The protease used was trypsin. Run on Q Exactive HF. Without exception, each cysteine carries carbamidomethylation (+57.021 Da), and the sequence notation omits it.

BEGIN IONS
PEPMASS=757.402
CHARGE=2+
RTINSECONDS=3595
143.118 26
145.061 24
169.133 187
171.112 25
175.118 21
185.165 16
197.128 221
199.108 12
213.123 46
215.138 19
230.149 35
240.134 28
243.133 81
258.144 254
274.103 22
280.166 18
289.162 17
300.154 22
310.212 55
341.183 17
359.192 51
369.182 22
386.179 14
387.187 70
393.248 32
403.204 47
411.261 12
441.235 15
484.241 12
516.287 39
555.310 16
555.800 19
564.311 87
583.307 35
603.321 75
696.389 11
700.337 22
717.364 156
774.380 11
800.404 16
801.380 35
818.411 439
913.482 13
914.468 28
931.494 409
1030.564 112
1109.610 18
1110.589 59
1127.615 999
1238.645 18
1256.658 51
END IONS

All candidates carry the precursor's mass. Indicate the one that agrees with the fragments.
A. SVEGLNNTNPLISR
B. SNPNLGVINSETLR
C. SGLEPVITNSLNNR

C

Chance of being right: 99%
Annotated peaks: 143.118 is internal-GL-CO, 145.061 is b2, 169.133 is internal-PV-CO, 171.112 is internal-GL, 175.118 is y1, 197.128 is internal-PV, 215.138 is internal-IT, 230.149 is a3, 240.134 is b3-H2O, 243.133 is internal-LE, 258.144 is b3, 289.162 is y2, 300.154 is internal-GLE, 310.212 is internal-PVI, 359.192 is a4, 386.179 is y3-NH3, 387.187 is b4, 403.204 is y3, 411.261 is internal-PVIT, 484.241 is b5, 516.287 is y4, 555.310 is y10-H2O++, 555.800 is y10-NH3++, 564.311 is y10++, 583.307 is b6, 603.321 is y5, 696.389 is b7, 700.337 is y6-NH3, 717.364 is y6, 800.404 is y7-H2O, 801.380 is y7-NH3, 818.411 is y7, 913.482 is y8-H2O, 914.468 is y8-NH3, 931.494 is y8, 1030.564 is y9, 1109.610 is y10-H2O, 1110.589 is y10-NH3, 1127.615 is y10, 1238.645 is y11-H2O, 1256.658 is y11